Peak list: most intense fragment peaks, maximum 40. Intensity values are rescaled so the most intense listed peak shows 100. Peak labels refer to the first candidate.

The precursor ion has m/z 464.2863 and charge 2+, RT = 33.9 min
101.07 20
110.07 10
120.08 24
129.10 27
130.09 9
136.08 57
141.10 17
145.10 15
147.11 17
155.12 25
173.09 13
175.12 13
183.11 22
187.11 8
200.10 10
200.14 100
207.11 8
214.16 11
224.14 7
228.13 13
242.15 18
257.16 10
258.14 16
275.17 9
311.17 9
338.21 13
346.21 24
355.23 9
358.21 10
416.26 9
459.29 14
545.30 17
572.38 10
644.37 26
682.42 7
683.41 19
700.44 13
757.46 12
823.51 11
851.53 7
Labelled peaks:
- 147.11: y1
- 275.17: y2
- 346.21: y3
- 459.29: y4
- 572.38: y5
- 700.44: y6
- 228.13: b2
- 129.10: y1-H2O
- 130.09: y1-NH3
- 257.16: y2-H2O
- 258.14: y2-NH3
- 683.41: y6-NH3
- 200.14: a2
- 355.23: internal IQL
- 101.07: imm Q
Best match: NIQLLAQK, probability 99%
Modifications: none | Elemental formula: C41H74N12O12 | Monoisotopic mass: 926.5549 Da | Precursor mass error: +3.4 ppm | Matched intensity: 45% | Bond coverage: 6 of 7 | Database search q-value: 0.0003 | Neutral mass: 926.558 Da | Residues whose order the peaks leave open: N1-I2
Probably co-isolated: TAIVEGLAR [z=2] - b2 173.09, y1 175.12, y4 416.26, y5 545.30, y6 644.37, y7 757.46

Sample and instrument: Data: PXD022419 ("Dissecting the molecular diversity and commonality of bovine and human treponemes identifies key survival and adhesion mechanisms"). Sample details: organism: Treponema pedis; material: cell pellet. Digest: trypsin. Instrument used: Q Exactive.